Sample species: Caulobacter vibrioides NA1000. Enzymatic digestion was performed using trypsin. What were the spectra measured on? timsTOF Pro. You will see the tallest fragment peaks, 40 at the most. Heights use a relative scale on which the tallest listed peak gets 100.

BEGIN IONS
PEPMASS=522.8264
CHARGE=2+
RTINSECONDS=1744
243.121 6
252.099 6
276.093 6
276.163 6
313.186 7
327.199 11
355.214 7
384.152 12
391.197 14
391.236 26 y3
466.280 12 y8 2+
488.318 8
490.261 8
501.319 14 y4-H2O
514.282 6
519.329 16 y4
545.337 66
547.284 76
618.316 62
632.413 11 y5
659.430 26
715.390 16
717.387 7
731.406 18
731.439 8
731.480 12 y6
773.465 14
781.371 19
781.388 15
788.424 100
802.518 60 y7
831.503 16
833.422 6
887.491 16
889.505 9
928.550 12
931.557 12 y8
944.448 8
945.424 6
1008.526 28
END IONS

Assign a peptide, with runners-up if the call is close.
IEAVIKPFK
Confidence: confident, 99%
Alternative assignments: none close
Likely interfering peptide: GVVGLAGVDTR/2 at m/z 522.29, with b4 313.186, y4 490.261, y5 547.284, y6 618.316, y7 731.406, y8 788.424, y9 887.491